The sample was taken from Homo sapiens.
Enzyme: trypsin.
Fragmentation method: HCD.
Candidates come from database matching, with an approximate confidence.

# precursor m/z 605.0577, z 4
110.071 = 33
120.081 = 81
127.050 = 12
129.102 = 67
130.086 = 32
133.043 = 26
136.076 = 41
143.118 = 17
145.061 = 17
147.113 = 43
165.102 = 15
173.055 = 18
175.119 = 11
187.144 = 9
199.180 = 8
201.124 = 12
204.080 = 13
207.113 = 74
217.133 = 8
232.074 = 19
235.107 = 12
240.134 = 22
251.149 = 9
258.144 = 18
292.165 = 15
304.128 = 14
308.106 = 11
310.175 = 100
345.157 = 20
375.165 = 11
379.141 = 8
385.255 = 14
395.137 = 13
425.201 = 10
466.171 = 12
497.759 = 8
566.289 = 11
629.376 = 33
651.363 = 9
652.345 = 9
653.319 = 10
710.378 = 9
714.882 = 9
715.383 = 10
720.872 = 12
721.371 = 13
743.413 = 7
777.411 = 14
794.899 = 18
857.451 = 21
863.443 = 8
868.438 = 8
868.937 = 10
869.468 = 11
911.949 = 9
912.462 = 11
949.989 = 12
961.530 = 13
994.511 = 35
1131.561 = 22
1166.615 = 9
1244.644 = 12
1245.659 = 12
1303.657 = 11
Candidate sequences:
  N[Deamidated]GLSFC[Carbamidomethyl]AILHHFRPDLIDYK (confidence 99%)
Modifications: deamidation on N1 and carbamidomethylation on C6
Monoisotopic mass: 2416.1998 Da
Explained intensity: 53%
Backbone bonds with an ion: 11 of 19
Order taken from the database: N1-G2, L3-C6, A7-I8, F12-R13, P14-D15
Fragment ions:
* 110.071 = H immonium
* 120.081 = F immonium
* 129.102 = y1-H2O
* 130.086 = y1-NH3
* 133.043 = C(cam) immonium
* 136.076 = Y immonium
* 145.061 = a2
* 147.113 = y1
* 173.055 = b2
* 258.144 = a3
* 292.165 = y2-H2O
* 310.175 = y2
* 345.157 = int C[Carbamidomethyl]AI
* 379.141 = int FC[Carbamidomethyl]A
* 395.137 = int SFC[Carbamidomethyl]
* 425.201 = y3
* 466.171 = int SFC[Carbamidomethyl]A
* 651.363 = y5
* 652.345 = y10 2+
* 720.872 = y11 2+
* 721.371 = y11 2+ isotope
* 777.411 = y12 2+
* 863.443 = y7
* 869.468 = y14 2+
* 1166.615 = y9
* 1303.657 = y10